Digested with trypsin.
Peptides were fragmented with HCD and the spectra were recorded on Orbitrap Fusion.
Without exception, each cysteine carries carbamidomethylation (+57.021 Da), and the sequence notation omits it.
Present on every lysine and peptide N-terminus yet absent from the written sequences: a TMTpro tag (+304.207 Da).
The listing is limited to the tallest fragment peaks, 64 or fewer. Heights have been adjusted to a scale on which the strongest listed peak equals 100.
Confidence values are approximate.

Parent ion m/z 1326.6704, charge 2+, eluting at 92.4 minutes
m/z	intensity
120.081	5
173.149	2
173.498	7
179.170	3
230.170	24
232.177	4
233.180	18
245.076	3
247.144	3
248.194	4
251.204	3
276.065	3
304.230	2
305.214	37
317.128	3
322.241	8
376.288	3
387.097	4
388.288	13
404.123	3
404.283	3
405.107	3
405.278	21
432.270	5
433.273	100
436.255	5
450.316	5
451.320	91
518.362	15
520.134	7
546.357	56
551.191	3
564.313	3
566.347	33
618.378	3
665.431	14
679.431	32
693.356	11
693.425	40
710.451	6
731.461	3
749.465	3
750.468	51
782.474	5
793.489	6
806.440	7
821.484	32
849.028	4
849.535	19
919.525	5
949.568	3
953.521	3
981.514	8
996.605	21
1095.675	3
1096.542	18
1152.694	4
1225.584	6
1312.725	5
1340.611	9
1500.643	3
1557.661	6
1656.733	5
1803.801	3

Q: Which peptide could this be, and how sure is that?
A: QLFQCDEDCGVFVALDK - 99%

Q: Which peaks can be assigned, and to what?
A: Imm-F at 120.08; internal DE at 245.08; internal VF at 247.14; internal CD at 276.07; whole tag at 305.21; internal CGV at 317.13; internal CDE-H2O at 387.10; internal QCD at 404.12; internal CDE at 405.11; a1 at 405.28; b1 at 433.27; y1 at 451.32; a2 at 518.36; internal CDED at 520.13; b2 at 546.36; internal FQCD at 551.19; y2 at 566.35; a3 at 665.43; y3 at 679.43; b3 at 693.43; y4 at 750.47; a4 at 793.49; b4 at 821.48; y5 at 849.54; a5 at 953.52; b5 at 981.51; y6 at 996.61; y7 at 1095.68; b6 at 1096.54; y8 at 1152.69; b7 at 1225.58; y9 at 1312.73; b8 at 1340.61; b9 at 1500.64; b10 at 1557.66; b11 at 1656.73; b12 at 1803.80

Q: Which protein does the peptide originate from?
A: Ubiquitin carboxyl-terminal hydrolase CYLD (Cyld, Q66H62), residues 185 to 201.

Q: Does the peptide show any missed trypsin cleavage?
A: No, none.